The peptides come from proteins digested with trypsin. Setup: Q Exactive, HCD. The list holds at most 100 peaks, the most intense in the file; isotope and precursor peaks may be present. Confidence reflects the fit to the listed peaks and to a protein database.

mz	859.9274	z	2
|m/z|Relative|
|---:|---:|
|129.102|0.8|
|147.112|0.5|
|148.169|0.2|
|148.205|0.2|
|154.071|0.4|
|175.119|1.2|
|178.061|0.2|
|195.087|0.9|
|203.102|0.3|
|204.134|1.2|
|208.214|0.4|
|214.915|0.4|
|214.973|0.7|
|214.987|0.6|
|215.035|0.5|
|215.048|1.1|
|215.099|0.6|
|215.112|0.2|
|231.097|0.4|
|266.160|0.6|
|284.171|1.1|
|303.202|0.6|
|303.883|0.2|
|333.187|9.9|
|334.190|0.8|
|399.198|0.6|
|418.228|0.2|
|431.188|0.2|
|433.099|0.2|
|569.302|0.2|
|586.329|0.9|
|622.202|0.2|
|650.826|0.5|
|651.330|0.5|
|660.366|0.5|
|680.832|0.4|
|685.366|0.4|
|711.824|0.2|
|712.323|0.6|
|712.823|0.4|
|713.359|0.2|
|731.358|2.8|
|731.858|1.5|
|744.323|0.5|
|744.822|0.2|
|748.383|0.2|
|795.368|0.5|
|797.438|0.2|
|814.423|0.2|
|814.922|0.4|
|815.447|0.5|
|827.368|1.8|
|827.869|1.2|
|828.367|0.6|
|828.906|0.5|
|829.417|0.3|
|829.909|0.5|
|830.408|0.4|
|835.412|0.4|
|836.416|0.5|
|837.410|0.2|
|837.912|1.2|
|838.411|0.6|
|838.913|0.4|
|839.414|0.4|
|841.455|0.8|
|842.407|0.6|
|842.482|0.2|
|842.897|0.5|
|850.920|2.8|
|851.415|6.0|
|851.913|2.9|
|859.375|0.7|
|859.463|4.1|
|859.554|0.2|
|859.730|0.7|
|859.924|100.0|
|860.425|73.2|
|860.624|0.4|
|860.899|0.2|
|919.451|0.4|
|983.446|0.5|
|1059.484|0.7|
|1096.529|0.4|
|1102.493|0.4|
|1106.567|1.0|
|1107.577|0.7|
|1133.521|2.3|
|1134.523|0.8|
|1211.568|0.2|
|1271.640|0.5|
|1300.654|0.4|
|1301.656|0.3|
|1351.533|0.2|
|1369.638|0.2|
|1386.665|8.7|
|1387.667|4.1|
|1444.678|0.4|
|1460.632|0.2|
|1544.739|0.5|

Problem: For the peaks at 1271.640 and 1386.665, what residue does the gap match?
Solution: The gap amounts to 115.025; the matching residue is aspartate (D) at residue mass 115.027.

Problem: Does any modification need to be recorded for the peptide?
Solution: Yes. On the peptide: carbamidomethylation on C8.

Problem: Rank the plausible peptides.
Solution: KETARPSC[Carbamidomethyl]EIVDGTR
Match confidence: very strong, 99%
Alternative assignments: nothing close

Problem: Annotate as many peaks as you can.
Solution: 175.12 y1 | 333.19 y3 | 660.37 y6 | 1133.52 y10 | 680.83 y12²⁺ | 731.36 y13²⁺ | 586.33 b5 | 1059.48 b9 | 1271.64 b11 | 1386.67 b12 | 1544.74 b14 | 431.19 y4-NH3 | 1444.68 y13-NH3 | 569.30 b5-NH3 | 1369.64 b12-NH3 | 850.92 precursor-H2O²⁺ | 851.42 precursor-NH3²⁺ | 859.92 precursor²⁺ | 203.10 internal-ET-CO | 231.10 internal-ET | 334.19 y3 13C | 731.86 y13²⁺ 13C | 851.91 precursor-NH3²⁺ 13C | 860.43 precursor²⁺ 13C | 1134.52 y10 13C | 1387.67 b12 13C

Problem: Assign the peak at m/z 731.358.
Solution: The peak at m/z 731.358 is assigned to y13²⁺, which represents the last 13 residues (TARPSCEIVDGTR), charge 2+.

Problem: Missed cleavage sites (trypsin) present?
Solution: Missed cleavage count: 1; located after K1.

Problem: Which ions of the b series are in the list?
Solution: b5, b9, b11, b12 and b14.

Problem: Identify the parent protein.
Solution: Golgi-specific brefeldin A-resistance guanine nucleotide exchange factor 1 (GBF1, Q92538), residues 607 to 621.